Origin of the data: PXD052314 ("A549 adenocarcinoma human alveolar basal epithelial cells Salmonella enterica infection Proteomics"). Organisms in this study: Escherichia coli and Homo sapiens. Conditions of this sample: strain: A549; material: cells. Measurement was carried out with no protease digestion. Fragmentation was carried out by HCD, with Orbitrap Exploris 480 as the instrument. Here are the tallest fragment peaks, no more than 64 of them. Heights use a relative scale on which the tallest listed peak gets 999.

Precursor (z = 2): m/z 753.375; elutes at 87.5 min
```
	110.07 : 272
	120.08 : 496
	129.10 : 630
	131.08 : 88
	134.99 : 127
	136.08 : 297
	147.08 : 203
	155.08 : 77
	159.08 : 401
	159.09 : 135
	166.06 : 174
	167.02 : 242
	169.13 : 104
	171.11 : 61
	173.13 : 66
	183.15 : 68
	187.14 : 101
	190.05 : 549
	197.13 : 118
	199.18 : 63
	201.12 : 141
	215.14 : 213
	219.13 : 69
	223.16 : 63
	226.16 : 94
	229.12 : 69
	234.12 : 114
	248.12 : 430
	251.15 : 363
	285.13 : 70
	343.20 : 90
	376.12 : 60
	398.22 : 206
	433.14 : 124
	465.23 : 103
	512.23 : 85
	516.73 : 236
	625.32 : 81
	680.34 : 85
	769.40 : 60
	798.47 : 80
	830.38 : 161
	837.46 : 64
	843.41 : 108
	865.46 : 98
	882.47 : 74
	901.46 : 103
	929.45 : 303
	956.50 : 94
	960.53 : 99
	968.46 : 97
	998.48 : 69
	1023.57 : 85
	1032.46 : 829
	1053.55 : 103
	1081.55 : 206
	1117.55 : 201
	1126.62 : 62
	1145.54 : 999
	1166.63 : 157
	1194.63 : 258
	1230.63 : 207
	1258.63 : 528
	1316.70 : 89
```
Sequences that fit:
1) [Acetyl]-M[Oxidation]EGGLGRAVCLLTGA (99%)
Modified residues: acetylation on the N-terminus and oxidation on M1; Share of listed intensity explained: 58%; Backbone bonds with an ion: 10 of 14; Protein match: Sepiapterin reductase (SPR, P35270); Residues: 1-15
Assignments: internal-TG-CO = 131.08; y2 = 147.08; internal-TG = 159.08; internal-GL = 171.11; internal-LT-CO = 187.14; b1 = 190.05; internal-LT-H2O = 197.13; internal-LT = 215.14; y3 = 248.12; y4-H2O = 343.20; b3 = 376.12; b4 = 433.14; b9++ = 465.23; b10++ = 516.73; b13++ = 680.34; b8 = 830.38; b9-CH4SO = 865.46; a9 = 901.46; b9 = 929.45; y10 = 960.53; b10-CH4SO = 968.46; b10 = 1032.46; b11-CH4SO = 1081.55; a11 = 1117.55; b11 = 1145.54; b12-CH4SO = 1194.63; a12 = 1230.63; b12 = 1258.63; y14 = 1316.70